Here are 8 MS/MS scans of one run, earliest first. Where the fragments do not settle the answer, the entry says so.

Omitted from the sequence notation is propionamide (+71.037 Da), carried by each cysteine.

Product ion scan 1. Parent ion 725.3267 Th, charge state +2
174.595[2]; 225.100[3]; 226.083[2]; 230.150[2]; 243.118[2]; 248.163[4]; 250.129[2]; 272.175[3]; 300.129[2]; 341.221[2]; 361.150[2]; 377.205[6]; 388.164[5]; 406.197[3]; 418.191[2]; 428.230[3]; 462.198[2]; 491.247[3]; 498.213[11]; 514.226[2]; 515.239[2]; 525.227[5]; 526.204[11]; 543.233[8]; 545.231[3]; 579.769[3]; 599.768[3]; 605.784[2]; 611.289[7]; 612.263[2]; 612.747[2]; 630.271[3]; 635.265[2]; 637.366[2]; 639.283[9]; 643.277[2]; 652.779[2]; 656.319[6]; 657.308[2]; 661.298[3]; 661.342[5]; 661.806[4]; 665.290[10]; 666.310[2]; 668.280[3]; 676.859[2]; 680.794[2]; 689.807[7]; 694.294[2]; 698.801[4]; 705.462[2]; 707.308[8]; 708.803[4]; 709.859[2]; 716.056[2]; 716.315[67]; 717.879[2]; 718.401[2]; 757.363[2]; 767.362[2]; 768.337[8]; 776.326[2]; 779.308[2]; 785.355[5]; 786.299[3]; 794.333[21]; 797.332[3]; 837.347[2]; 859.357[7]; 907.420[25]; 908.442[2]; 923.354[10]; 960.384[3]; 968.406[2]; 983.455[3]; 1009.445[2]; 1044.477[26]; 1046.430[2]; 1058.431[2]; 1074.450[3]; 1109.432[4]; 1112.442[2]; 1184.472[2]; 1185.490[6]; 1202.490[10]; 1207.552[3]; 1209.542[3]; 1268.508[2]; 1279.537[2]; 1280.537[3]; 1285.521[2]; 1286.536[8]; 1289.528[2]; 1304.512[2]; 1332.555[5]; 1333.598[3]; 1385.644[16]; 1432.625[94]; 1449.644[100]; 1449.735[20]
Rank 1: AVGIWHCGSCM[Oxidation]K [high, 90%]
Molecular formula: C61H96N18O17S3
Calculated mass: 1448.6363 Da
Bonds covered: 5 of 11
Species: Homo sapiens
Peak annotations: y6 (786.30) | y7 (923.35) | y8 (1109.43) | y10 (1279.54) | y11^2+ (689.81) | b4 (341.22) | y2-CH4SO (230.15) | y7-CH4SO (859.36) | b11-H2O (1285.52) | precursor-H2O^2+ (716.32) | precursor (1449.64) | y10 M+1 (1280.54)

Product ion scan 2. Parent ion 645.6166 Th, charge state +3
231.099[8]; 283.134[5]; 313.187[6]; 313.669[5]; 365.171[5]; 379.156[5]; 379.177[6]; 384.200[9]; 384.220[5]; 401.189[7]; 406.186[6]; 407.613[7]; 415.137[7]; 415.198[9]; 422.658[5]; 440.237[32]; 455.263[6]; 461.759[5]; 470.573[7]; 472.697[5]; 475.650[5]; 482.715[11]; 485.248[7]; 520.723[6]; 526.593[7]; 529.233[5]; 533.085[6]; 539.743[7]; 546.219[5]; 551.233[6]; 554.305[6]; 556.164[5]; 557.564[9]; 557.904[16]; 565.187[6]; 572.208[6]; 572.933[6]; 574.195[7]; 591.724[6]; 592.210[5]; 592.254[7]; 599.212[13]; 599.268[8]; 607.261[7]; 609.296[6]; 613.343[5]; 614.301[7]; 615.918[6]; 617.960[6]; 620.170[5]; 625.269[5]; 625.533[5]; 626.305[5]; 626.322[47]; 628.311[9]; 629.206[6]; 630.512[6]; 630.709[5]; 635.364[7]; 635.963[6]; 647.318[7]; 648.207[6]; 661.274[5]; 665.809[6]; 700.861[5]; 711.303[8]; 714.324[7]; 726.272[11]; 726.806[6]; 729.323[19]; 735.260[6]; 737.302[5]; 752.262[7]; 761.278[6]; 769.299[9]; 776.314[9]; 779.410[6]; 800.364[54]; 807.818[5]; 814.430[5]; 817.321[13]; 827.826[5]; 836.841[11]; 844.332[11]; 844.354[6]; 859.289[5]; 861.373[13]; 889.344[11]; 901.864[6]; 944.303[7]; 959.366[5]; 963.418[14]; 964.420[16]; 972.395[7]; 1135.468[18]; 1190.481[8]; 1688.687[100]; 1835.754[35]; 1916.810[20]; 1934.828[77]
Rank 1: VFHTEDDQYCWQHR [very high, 99%]
Molecular formula: C85H115N25O26S
Calculated mass: 1933.8166 Da
Bonds covered: 11 of 13
Species: Homo sapiens
Peak annotations: y3 (440.24) | y4 (626.32) | y5 (800.36) | y6 (963.42) | y9^2+ (661.27) | y11^2+ (776.31) | y12 (1688.69) | y13 (1835.75) | b3 (384.20) | b4 (485.25) | b5 (614.30) | b6 (729.32) | b6^2+ (365.17) | b7 (844.35) | b8 (972.40) | b9 (1135.47) | y4-NH3 (609.30) | b6-H2O (711.30) | precursor (1934.83) | y6 M+1 (964.42)

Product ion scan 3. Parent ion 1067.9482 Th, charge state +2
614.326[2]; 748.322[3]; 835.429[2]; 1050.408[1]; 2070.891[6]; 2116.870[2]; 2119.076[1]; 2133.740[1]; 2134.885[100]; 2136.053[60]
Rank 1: [Gln->pyro-Glu]-QNLEGDHSDAPM[Oxidation]ETETSFK [low, 60%]
Peak annotations: y13^2+ (748.32) | b10 (1050.41) | precursor (2134.89)

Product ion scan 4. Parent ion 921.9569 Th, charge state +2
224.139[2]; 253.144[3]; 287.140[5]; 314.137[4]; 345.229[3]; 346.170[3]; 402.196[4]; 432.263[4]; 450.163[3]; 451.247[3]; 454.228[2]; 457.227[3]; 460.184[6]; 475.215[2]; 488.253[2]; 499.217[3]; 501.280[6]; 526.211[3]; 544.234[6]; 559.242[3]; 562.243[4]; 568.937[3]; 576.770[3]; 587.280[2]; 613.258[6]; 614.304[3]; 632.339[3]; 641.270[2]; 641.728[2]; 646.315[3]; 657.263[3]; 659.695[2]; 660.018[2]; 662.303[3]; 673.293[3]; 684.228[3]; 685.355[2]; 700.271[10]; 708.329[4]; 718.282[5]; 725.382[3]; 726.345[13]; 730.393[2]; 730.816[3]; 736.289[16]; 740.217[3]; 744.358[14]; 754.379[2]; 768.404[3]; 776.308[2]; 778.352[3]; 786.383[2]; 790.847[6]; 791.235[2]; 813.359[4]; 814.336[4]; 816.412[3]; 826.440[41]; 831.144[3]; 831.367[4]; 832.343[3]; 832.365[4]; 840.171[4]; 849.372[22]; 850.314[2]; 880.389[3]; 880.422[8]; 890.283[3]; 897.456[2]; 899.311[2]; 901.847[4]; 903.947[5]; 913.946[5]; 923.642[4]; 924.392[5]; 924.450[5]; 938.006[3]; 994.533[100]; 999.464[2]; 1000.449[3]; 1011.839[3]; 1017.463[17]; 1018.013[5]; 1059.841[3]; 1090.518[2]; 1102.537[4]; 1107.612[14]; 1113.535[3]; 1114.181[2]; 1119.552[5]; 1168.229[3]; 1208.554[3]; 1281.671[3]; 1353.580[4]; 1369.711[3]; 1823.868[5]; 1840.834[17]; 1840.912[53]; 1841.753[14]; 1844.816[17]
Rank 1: SQASTSCLPAPPAESVAR [very high, 99%]
Molecular formula: C76H127N23O28S
Calculated mass: 1841.8942 Da
Bonds covered: 9 of 17
Species: Homo sapiens
Peak annotations: y3 (345.23) | y4 (432.26) | y6 (632.34) | y8 (826.44) | y10 (994.53) | y11 (1107.61) | y12 (1281.67) | b3 (287.14) | b5 (475.22) | b6 (562.24) | b7 (736.29) | b8 (849.37) | b10 (1017.46) | b6-H2O (544.23) | b7-H2O (718.28) | b8-H2O (831.37) | b8-NH3 (832.34) | b10-H2O (999.46) | b10-NH3 (1000.45) | internal STSC (450.16)

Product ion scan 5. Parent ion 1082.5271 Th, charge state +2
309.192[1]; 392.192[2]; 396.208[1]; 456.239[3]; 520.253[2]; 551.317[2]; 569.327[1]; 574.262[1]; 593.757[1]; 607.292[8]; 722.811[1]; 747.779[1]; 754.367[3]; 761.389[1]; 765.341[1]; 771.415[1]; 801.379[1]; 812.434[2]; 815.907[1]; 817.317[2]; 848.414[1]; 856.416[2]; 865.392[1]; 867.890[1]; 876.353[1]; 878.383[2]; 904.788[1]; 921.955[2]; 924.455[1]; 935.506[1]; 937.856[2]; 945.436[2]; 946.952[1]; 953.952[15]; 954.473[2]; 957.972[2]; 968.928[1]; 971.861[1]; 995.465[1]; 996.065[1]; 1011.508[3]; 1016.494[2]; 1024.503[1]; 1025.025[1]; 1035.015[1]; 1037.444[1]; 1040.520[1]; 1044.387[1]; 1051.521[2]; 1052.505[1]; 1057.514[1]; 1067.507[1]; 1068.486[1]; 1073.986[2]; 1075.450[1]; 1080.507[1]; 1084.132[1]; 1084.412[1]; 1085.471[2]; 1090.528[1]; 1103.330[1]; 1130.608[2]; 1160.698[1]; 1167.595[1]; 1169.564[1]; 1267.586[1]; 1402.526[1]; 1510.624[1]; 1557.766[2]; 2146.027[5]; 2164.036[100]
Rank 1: ASVPTIQDQASAM[Oxidation]QLSQCAK [high, 90%]
Molecular formula: C88H150N26O33S2
Calculated mass: 2163.0300 Da
Bonds covered: 9 of 19
Species: Homo sapiens
Peak annotations: y3 (392.19) | y4 (520.25) | y5 (607.29) | y7 (848.41) | y8 (995.47) | y17^2+ (953.95) | b5 (456.24) | b6 (569.33) | b10 (1011.51) | b12 (1169.56) | b15 (1557.77) | y17-CH4SO^2+ (921.96) | y17-NH3^2+ (945.44) | b6-H2O (551.32) | precursor (2164.04)

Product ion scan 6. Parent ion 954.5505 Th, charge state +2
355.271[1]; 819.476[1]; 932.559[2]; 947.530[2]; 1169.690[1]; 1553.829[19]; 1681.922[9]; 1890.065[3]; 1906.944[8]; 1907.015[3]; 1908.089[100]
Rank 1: IIKPCNHVLSLSFPIR [high, 90%]
Molecular formula: C88H146N24O21S
Calculated mass: 1907.0815 Da
Bonds covered: 4 of 15
Peak annotations: y7 (819.48) | y8 (932.56) | y13 (1553.83) | y14 (1681.92) | b3 (355.27) | precursor (1908.09)

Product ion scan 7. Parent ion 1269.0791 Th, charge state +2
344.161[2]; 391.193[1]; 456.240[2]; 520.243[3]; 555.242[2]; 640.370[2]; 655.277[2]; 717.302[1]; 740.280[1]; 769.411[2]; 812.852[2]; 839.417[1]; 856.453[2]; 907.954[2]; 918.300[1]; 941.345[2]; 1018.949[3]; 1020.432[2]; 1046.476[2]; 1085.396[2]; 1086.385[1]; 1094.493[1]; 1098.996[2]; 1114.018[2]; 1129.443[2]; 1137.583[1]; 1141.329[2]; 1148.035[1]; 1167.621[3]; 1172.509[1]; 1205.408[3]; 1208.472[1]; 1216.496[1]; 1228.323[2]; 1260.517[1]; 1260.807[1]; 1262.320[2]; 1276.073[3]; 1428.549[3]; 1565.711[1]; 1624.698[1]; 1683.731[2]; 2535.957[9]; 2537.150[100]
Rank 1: NEVIAIESGPVGYDSEDELEESR [high, 90%]
Molecular formula: C106H165N27O45
Calculated mass: 2536.1453 Da
Bonds covered: 9 of 22
Species: Homo sapiens
Peak annotations: y3 (391.19) | y4 (520.24) | y10 (1208.47) | y12 (1428.55) | y14 (1624.70) | y14^2+ (812.85) | b4 (456.24) | b6 (640.37) | b7 (769.41) | b8 (856.45) | b8-NH3 (839.42) | precursor (2537.15)

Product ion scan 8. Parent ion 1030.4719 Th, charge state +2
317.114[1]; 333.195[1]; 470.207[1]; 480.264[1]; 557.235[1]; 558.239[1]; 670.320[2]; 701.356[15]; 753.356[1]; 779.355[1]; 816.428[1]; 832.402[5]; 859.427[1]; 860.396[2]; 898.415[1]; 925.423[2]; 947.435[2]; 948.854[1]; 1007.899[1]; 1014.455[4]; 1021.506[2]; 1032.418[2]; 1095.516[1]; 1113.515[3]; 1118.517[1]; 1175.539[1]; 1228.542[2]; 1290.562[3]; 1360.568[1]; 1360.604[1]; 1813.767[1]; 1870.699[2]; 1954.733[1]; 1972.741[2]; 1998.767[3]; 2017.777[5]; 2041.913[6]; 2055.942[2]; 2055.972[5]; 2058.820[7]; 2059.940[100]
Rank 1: SPWADLTNEVDMPGAGSAGGK [high, 90%]
Molecular formula: C87H134N24O32S
Calculated mass: 2058.9317 Da
Bonds covered: 7 of 20
Species: Homo sapiens
Peak annotations: y9 (701.36) | y10 (832.40) | y11 (947.44) | y13 (1175.54) | b5 (557.24) | b6 (670.32) | b9 (1014.46) | b10 (1113.52) | b11 (1228.54) | b7-H2O (753.36) | b10-H2O (1095.52) | precursor (2059.94)

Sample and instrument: The sample comes from Homo sapiens. Peptides were generated by digestion with trypsin. Instrument of acquisition: timsTOF Pro.